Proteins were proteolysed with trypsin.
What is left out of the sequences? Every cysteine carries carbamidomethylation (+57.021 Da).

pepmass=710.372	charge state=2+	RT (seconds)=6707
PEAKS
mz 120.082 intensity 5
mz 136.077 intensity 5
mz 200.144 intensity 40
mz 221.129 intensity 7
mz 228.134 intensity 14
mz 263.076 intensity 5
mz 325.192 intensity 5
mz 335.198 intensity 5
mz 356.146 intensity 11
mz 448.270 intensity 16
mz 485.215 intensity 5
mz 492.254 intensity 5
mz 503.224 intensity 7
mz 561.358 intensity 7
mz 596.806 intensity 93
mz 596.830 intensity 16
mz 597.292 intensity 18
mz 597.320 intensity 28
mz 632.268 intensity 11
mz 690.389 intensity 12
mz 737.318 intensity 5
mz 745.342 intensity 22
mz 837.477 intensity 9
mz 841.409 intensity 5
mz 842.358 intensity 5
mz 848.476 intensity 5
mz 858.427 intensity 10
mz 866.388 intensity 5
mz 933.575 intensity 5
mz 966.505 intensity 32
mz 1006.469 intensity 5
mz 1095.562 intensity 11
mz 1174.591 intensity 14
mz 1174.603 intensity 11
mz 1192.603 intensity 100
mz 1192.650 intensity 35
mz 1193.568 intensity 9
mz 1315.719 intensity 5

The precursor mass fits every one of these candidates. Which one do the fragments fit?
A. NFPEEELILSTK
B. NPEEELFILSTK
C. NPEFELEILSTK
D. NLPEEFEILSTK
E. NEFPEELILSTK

D; NLPEEFEILSTK.

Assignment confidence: almost certain
Fragment annotation: y(3) (335.20) | y(4) (448.27) | y(5) (561.36) | y(7) (837.48) | y(8) (966.51) | y(9) (1095.56) | y(10) (1192.60) | y(10)²⁺ (596.81) | b(2) (228.13) | b(3) (325.19) | y(10)-H2O (1174.60) | b(7)-NH3 (842.36) | int. PEE (356.15) | int. PEEFEI (745.34) | immonium F (120.08)